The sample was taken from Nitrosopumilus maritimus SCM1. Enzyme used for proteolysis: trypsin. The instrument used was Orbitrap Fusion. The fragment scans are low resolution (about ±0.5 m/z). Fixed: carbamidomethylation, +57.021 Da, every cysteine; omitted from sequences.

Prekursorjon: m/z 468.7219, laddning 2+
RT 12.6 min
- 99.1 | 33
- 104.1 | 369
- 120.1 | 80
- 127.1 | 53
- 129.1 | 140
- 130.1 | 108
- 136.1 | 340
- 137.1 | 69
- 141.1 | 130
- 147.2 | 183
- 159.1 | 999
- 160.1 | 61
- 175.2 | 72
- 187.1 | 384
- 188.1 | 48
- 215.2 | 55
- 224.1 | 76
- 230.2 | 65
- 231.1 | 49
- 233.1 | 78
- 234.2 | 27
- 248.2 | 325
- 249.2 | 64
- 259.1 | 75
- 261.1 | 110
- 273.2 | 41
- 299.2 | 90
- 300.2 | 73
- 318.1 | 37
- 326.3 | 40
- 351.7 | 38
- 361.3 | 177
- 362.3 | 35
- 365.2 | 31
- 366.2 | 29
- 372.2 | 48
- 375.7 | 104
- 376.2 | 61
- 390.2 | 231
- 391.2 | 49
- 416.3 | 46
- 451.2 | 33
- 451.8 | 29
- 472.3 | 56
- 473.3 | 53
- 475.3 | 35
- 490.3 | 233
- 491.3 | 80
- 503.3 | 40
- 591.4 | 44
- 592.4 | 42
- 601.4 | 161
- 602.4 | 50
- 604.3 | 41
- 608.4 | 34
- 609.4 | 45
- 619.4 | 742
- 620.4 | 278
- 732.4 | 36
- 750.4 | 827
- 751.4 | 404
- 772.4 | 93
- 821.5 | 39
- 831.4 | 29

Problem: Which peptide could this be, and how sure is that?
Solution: DAMEEITK
How sure: very strong
Alternative assignments: nothing close

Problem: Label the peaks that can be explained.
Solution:
imm(M): 104.1
y1-H2O: 129.1
y1: 147.2
a2: 159.1
b2: 187.1
y2-H2O: 230.2
y2: 248.2
b3: 318.1
y3: 361.3
y3 13C: 362.3
y6^2+: 375.7
y4-H2O: 472.3
y4: 490.3
y4 13C: 491.3
y5-H2O: 601.4
y5: 619.4
y5 13C: 620.4
y6-H2O: 732.4
y6: 750.4
y6 13C: 751.4
b7-H2O: 772.4
y7: 821.5

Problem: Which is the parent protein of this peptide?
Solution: Probable transaldolase (tal, A9A413), residues 41 to 48.

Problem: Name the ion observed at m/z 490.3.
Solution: m/z 490.3: y4, the last 4 residues (EITK), charge 1+.